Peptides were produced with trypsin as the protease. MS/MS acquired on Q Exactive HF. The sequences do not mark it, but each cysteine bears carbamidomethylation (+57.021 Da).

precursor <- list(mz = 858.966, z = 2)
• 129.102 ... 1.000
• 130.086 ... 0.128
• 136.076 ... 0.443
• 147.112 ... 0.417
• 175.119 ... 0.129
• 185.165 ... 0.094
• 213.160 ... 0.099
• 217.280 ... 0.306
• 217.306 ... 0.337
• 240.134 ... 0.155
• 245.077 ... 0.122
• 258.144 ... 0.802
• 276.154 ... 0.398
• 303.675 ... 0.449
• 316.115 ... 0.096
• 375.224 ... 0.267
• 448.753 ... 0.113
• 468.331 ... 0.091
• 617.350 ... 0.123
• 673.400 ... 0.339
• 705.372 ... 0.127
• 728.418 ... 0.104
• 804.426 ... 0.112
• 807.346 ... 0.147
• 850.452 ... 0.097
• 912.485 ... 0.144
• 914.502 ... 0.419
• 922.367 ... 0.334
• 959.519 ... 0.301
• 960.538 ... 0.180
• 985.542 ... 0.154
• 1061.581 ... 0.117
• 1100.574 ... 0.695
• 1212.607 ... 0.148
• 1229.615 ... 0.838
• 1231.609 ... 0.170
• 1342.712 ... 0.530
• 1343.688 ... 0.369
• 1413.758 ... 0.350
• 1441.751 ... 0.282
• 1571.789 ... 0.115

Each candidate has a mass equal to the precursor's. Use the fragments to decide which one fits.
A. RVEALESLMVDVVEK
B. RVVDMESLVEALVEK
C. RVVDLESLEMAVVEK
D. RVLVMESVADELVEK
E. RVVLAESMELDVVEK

It is D, RVLVMESVADELVEK. Totals of matched b and y ions: 5 for A, 6 for B, 5 for C, 12 for D and 6 for E.

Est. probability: 99%
Assigned peaks: y1 at 147.112 | y2 at 276.154 | y3 at 375.224 | y5 at 617.350 | b4 at 468.331 | b6 at 728.418 | b8 at 914.502 | b9 at 985.542 | b10 at 1100.574 | b11 at 1229.615 | b12 at 1342.712 | b13 at 1441.751 | y1-H2O at 129.102 | y1-NH3 at 130.086 | y2-H2O at 258.144 | y11-H2O at 1231.609 | b8-H2O(2+) at 448.753 | b11-NH3 at 1212.607 | precursor-NH3(2+) at 850.452 | int. VL-CO at 185.165 | int. VL at 213.160 | int. DE at 245.077 | int. ADE at 316.115